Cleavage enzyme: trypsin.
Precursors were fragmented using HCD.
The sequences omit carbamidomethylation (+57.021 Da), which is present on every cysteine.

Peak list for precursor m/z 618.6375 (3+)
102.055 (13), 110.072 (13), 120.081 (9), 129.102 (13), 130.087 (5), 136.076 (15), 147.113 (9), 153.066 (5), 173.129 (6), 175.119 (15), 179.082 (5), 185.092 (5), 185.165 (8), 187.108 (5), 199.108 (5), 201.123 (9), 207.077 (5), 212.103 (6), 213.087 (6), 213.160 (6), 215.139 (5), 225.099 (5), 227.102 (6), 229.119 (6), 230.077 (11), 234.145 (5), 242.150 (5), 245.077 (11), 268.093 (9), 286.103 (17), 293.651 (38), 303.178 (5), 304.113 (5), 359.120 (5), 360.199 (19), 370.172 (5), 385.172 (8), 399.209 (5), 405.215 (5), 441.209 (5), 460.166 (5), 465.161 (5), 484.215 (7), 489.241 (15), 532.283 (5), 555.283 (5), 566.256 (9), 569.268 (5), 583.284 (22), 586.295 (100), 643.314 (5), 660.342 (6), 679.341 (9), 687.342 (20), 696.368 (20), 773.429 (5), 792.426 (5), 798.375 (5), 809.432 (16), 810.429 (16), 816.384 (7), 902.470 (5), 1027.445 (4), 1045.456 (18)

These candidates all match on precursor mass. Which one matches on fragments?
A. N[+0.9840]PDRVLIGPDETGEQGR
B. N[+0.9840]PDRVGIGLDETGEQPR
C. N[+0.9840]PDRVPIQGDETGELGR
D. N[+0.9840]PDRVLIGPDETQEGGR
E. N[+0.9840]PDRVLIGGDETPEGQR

E.

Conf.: 0.95
Peak assignments: 175.119 -> y1 +R, 303.178 -> y2 +Q, 360.199 -> y3 +G, 489.241 -> y4 +E, 586.295 -> y5 +P, 293.651 -> y5^2+, 687.342 -> y6 +T, 816.384 -> y7 +E, 1045.456 -> y10 +GGD, 213.087 -> b2 +N[+0.9840]P, 484.215 -> b4 +DR, 583.284 -> b5 +V, 696.368 -> b6 +L, 569.268 -> y5-NH3, 798.375 -> y7-H2O, 1027.445 -> y10-H2O, 566.256 -> b5-NH3, 679.341 -> b6-NH3, 792.426 -> b7-NH3, 185.092 -> a2, 185.165 -> internal-VL-CO, 199.108 -> internal-TP, 213.160 -> internal-VL, 227.102 -> internal-PE, 230.077 -> internal-GGD, 245.077 -> internal-DE, 359.120 -> internal-GGDE, 385.172 -> internal-TPEG, 102.055 -> immonium E